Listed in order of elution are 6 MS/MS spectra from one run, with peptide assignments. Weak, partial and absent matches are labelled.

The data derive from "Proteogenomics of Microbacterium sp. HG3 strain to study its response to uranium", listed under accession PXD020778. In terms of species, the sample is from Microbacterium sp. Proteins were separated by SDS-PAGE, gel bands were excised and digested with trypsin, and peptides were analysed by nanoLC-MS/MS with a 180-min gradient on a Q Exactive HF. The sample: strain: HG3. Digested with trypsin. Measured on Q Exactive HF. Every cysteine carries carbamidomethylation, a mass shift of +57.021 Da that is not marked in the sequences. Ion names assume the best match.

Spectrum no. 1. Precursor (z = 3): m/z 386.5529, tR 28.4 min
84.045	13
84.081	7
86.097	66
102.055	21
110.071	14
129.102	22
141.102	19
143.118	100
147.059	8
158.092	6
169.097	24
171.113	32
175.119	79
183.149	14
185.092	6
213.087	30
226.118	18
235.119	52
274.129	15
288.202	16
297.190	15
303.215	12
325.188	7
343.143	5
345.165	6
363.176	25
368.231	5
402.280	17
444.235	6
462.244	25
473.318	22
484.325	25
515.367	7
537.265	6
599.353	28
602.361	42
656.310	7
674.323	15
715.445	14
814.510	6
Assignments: y1 175.119; y2 288.202; y4 484.325; y5 599.353; b2 235.119; b4 363.176; b5 462.244; b7 674.323; y1-17 158.092; y3-17 368.231; b3-18 274.129; b4-18 345.165; b5-18 444.235; b7-18 656.310; internal-AV-28 143.118; internal-AV 171.113; internal-PD-28 185.092; internal-PD 213.087; internal-PGA 226.118; internal-PGAV 325.188; internal-PGAVPD 537.265; imm L/I 86.097; imm H 110.071
Peptide candidates:
1. HPGAVPDVPLR	firm
PTMs: none; Chemical formula: C52H84N16O14

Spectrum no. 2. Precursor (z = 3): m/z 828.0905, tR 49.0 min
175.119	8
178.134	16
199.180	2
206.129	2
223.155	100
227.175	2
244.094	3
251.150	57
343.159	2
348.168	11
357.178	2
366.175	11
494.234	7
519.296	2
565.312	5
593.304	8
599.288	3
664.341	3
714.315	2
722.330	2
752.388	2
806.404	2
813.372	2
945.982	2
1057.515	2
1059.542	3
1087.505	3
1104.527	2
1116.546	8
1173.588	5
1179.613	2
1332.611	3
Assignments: y1 175.119; y4 519.296; y9 1104.527; y21^2 1116.546; b2 251.150; b3 366.175; b4 494.234; b5 593.304; b6 664.341; b8 806.404; y9-17 1087.505; y12-17 1332.611; b3-18 348.168; a2 223.155; internal-LL-28 199.180; internal-LL 227.175; internal-DQ 244.094; internal-DQV 343.159; internal-IDQ 357.178
Peptide candidates:
1. HIDQVAAATLLASSPTEEERTSR	good
PTMs: none; Chemical formula: C103H172N32O39

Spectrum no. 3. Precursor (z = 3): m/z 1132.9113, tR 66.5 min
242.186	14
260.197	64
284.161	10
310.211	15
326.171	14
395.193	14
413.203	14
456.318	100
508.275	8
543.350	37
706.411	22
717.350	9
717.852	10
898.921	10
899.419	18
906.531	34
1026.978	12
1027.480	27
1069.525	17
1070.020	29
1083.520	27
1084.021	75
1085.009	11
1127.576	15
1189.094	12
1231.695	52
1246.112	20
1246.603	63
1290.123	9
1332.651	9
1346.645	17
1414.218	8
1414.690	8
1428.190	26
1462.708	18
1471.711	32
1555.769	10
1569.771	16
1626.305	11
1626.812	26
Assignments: y2 260.197; y4 456.318; y5 543.350; y6 706.411; y8 906.531; y11 1231.695; b13^2 717.350; b16^2 898.921; b19^2 1026.978; b20^2 1083.520; b23^2 1246.112; y2-18 242.186; internal-SPV 284.161; internal-PVL 310.211; internal-PID 326.171; internal-PIDS 413.203; b13^2 isotope 717.852; b16^2 isotope 899.419; b19^2 isotope 1027.480
Peptide candidates:
1. GRGYVSATQNRNEYAEAGQIPIDSIYSPVLK	good
PTMs: none; Chemical formula: C149H234N42O49

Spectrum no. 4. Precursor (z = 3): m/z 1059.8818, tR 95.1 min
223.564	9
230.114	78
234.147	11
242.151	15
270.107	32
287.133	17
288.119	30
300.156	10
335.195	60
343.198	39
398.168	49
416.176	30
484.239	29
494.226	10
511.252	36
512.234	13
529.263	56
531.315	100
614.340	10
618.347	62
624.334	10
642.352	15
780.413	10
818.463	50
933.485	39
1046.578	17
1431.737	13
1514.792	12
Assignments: y2 234.147; y3 335.195; y5 531.315; y6 618.347; y8 818.463; y9 933.485; y10 1046.578; y13 1431.737; b3 288.119; b4 416.176; b5 529.263; b6 642.352; b3-18 270.107; b4-18 398.168; b5-18 511.252; b5-17 512.234; b6-18 624.334; internal-TQ 230.114; internal-QI 242.151; internal-TQI 343.198
Peptide candidates:
1. GETQILGVTTLNM[+15.9949]LKMEQQIDSLSPVTSK	tentative
2. GETQILGVTTLNMLKM[+15.9949]EQQIDSLSPVTSK	tentative
Protein match: Polyribonucleotide nucleotidyltransferase (pnp, A0A4Y4B6L8); Position in protein: 387-415

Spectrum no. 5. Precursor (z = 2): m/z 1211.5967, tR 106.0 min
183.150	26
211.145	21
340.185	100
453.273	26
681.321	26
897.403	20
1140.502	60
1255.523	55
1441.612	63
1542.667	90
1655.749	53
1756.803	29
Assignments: y6 681.321; y8 897.403; y10 1140.502; y11 1255.523; y13 1441.612; y14 1542.667; y15 1655.749; y16 1756.803; internal-PL-28 183.150; internal-PL 211.145; internal-PLE 340.185; internal-PLEL 453.273
Peptide candidates:
1. GGVPLELTLTSVDGWTDYNDAAK	good
PTMs: none; Chemical formula: C107H164N26O38

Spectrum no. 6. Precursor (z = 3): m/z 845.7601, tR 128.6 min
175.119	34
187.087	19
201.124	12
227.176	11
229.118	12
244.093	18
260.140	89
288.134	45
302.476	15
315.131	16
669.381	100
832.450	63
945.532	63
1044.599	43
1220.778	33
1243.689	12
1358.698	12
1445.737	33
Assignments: y1 175.119; y5 669.381; y6 832.450; y7 945.532; y8 1044.599; y10 1243.689; y11 1358.698; y12 1445.737; b2 288.134; a2 260.140; internal-LS 201.124; internal-LL 227.176; internal-DL 229.118; internal-DQ 244.093; internal-DQA 315.131
Peptide candidates:
1. TWDQAFDLLSDQAVLYPLFHR	good
PTMs: none; Chemical formula: C119H171N29O33